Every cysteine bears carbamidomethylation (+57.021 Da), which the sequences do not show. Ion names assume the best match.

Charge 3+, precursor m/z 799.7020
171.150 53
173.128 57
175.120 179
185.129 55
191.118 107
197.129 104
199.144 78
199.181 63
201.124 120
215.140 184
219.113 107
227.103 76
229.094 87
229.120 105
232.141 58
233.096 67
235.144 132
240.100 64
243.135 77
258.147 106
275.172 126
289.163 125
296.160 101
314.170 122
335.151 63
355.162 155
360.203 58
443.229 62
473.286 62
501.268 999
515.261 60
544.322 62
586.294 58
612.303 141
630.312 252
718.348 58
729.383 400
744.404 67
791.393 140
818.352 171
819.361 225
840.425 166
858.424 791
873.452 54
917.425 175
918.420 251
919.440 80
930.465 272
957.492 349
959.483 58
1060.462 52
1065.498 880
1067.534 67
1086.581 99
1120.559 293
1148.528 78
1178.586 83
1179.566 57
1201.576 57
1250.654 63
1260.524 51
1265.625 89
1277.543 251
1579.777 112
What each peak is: 275.172 = y2, 501.268 = y4, 630.312 = y5, 729.383 = y6, 858.424 = y7, 957.492 = y8, 1120.559 = y9, 243.135 = b2, 314.170 = b3, 718.348 = b6, 1277.543 = b11, 258.147 = y2-NH3, 612.303 = y5-H2O, 296.160 = b3-H2O, 443.229 = b4-H2O, 1260.524 = b11-NH3, 215.140 = a2, 185.129 = LA internal, 191.118 = AF-CO internal, 201.124 = VE-CO internal, 219.113 = AF internal, 227.103 = EP internal, 229.094 = NN internal, 229.120 = VE internal, 355.162 = PEQ internal
Peptide candidates: {"ELAFEQMNNAEYVEVEPEQK": 0.99}
PTMs: none
Chemical formula: C104H157N25O38S
Monoisotopic mass: 2396.0842 Da
Precursor error: -0.0 ppm
Intensity explained: 53%
Cleavages seen: 10 of 19
From protein: ATP-dependent RNA helicase RhlB (rhlB, A0AB37VP67)
Position in protein: 207-226

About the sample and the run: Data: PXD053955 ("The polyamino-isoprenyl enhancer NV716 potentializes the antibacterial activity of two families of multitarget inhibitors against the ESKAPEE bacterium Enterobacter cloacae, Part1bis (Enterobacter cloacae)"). The sample was sourced from Enterobacter cloacae. Digestion protease: trypsin. The peptides were measured on Q Exactive Plus. Fragments with a clear isotope pattern were recalculated as singly charged ions.